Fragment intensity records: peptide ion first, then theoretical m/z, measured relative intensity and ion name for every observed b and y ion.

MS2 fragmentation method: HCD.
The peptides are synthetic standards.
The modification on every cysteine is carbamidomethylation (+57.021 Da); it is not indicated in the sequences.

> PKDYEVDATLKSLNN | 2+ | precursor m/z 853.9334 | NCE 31
<pre>
1) 226.155/100 b_2
2) 732.356/88 b_6
3) 341.182/68 b_3
4) 633.288/66 b_5
5) 1132.552/58 b_10
6) 787.907/57 b_14++
7) 674.343/55 b_12++
8) 847.383/54 b_7
9) 575.315/52 y_5
10) 247.104/46 y_2
11) 975.511/40 y_9
12) 1019.468/38 b_9
13) 1074.579/37 y_10
14) 1481.712/37 y_13
15) 730.885/35 b_13++
16) 133.061/34 y_1
17) 918.420/32 b_8
18) 504.245/31 b_4
19) 688.399/28 y_6
20) 789.446/25 y_7
21) 860.484/23 y_8
22) 1203.622/20 y_11
23) 447.220/18 y_4
24) 1260.647/18 b_11
25) 805.407/17 y_14++
26) 1460.763/17 b_13
</pre>

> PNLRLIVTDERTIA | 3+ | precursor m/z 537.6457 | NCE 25
<pre>
1) 805.405/100 y_7
2) 354.232/79 b_6++
3) 403.766/75 b_7++
4) 757.438/60 y_13++
5) 707.456/46 b_6
6) 704.357/44 y_6
7) 700.417/38 y_12++
8) 904.473/38 y_8
9) 704.899/35 b_12++
10) 589.330/31 y_5
11) 761.441/29 b_13++
12) 403.206/23 y_7++
13) 454.290/21 b_8++
14) 511.803/19 b_9++
15) 297.690/15 b_5++
16) 594.372/15 b_5
17) 212.103/8 b_2
18) 452.740/8 y_8++
19) 203.139/6 y_2
20) 643.875/6 y_11++
21) 352.682/4 y_6++
22) 460.288/4 y_4
23) 654.375/4 b_11++
</pre>

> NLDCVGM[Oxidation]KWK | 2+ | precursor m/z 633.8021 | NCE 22
<pre>
1) 1039.470/100 y_8
2) 520.239/87 y_8++
3) 228.134/83 b_2
4) 665.344/58 y_5
5) 924.443/51 y_7
6) 576.781/45 y_9++
7) 462.725/39 y_7++
8) 147.113/33 y_1
9) 1120.491/33 b_9
10) 343.161/30 b_3
11) 333.192/29 y_2
12) 764.412/23 y_6
13) 934.412/15 b_8
14) 503.192/13 b_4
15) 461.287/8 y_3
16) 806.317/8 b_7
17) 560.749/6 b_9++
18) 608.323/4 y_4
</pre>

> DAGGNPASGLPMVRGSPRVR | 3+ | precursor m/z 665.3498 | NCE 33
<pre>
1) 790.446/100 y_15++
2) 706.401/34 y_13++
3) 741.920/20 y_14++
4) 662.885/19 y_12++
5) 577.832/14 y_10++
6) 175.119/10 y_1
7) 301.114/10 b_4
8) 904.489/10 y_18++
9) 187.071/9 b_2
10) 847.468/7 y_16++
11) 244.093/6 b_3
12) 415.157/6 b_5
13) 875.978/6 y_17++
14) 634.374/3 y_11++
15) 414.252/1 y_7++
16) 910.465/1 b_19++
</pre>

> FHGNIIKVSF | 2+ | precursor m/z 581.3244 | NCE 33
<pre>
1) 285.135/100 b_2
2) 682.367/59 b_6
3) 253.118/49 y_2
4) 569.283/46 b_5
5) 507.790/42 y_9++
6) 166.086/28 y_1
7) 480.282/26 y_4
8) 877.514/24 y_8
9) 455.269/17 b_8++
10) 456.199/16 b_4
11) 342.156/14 b_3
12) 810.462/14 b_7
13) 498.785/11 b_9++
14) 593.366/11 y_5
15) 909.531/6 b_8
16) 352.187/4 y_3
17) 820.493/3 y_7
18) 1014.573/2 y_9
</pre>